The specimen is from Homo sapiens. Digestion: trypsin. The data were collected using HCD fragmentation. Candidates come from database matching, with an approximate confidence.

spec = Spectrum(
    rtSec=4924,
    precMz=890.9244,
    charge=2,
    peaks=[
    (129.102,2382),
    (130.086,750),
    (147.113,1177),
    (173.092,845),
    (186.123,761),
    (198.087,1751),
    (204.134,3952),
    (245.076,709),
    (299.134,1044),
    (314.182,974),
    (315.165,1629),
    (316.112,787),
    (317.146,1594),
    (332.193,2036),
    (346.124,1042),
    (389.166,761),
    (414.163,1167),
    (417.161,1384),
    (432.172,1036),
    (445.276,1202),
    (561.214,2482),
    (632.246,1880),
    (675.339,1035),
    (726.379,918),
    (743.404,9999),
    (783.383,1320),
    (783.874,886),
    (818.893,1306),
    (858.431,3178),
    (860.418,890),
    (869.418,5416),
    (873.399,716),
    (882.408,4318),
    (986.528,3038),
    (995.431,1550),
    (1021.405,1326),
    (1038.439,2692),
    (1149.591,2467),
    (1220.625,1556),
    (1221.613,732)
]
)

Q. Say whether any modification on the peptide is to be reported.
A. Yes, the peptide has carbamylation on the N-terminus.

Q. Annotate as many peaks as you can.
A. 147.11 y1 +K | 204.13 y2 +G | 332.19 y3 +Q | 445.28 y4 +L | 743.40 y7 +PSN | 858.43 y8 +D | 986.53 y9 +K | 1149.59 y10 +Y | 1220.63 y11 +A | 675.34 y12++ +E | 818.89 y15++ +ATD | 317.15 b3 +(carb)-TAT | 432.17 b4 +D | 561.21 b5 +E | 632.25 b6 +A | 1038.44 b9 +YKD | 129.10 y1-H2O | 130.09 y1-NH3 | 186.12 y2-H2O | 314.18 y3-H2O | 315.17 y3-NH3 | 726.38 y7-NH3 | 198.09 b2-H2O | 299.13 b3-H2O | 414.16 b4-H2O | 1021.41 b9-NH3 | 882.41 precursor-NH3++ | 173.09 internal AT | 245.08 internal DE | 316.11 internal DEA | 346.12 internal TDE | 417.16 internal ATDE

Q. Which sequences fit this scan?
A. (carb)-TATDEAYKDPSNLQGK
Certainty: secure
Lower-ranked matches: nothing close